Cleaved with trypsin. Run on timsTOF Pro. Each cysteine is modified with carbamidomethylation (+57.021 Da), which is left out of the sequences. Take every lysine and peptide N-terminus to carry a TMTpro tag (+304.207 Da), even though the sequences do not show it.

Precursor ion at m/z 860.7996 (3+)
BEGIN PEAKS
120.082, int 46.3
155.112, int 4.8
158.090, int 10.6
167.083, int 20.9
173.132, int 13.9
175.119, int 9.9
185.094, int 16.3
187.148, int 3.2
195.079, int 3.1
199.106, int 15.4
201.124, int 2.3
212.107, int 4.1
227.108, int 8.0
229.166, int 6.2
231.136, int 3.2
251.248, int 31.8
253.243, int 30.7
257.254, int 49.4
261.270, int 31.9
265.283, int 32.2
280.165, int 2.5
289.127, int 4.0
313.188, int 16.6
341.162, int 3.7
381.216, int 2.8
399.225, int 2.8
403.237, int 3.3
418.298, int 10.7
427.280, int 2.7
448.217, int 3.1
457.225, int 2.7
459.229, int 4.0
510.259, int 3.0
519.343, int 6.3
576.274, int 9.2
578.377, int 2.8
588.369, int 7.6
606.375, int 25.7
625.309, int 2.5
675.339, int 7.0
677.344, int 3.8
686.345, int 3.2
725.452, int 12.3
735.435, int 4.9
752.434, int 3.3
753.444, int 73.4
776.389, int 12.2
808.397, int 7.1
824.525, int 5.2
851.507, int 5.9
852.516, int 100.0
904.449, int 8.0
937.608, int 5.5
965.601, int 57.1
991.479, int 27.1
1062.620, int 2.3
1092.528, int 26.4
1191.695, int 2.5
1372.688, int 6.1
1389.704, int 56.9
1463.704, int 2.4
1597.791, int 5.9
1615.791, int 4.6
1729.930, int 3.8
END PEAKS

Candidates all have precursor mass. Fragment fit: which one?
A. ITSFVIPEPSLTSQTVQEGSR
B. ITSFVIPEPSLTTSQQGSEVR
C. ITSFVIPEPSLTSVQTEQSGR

ITSFVIPEPSLTSQTVQEGSR, labeled A.

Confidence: confident
Peak annotations:
m/z 120.082: F immonium
m/z 158.090: y1-NH3
m/z 167.083: int(PS-H2O)
m/z 175.119: y1
m/z 185.094: int(PS)
m/z 201.124: int(SL)
m/z 399.225: int(PSLT)
m/z 418.298: b1
m/z 448.217: y4
m/z 519.343: b2
m/z 576.274: y5
m/z 578.377: a3
m/z 588.369: b3-H2O
m/z 606.375: b3
m/z 675.339: y6
m/z 686.345: y13-H2O²⁺
m/z 725.452: a4
m/z 735.435: b4-H2O
m/z 753.444: b4
m/z 776.389: y7
m/z 808.397: y15²⁺
m/z 824.525: a5
m/z 852.516: b5
m/z 904.449: y8
m/z 937.608: a6
m/z 965.601: b6
m/z 991.479: y9
m/z 1092.528: y10
m/z 1191.695: b8
m/z 1389.704: y13
m/z 1597.791: y15-H2O
m/z 1615.791: y15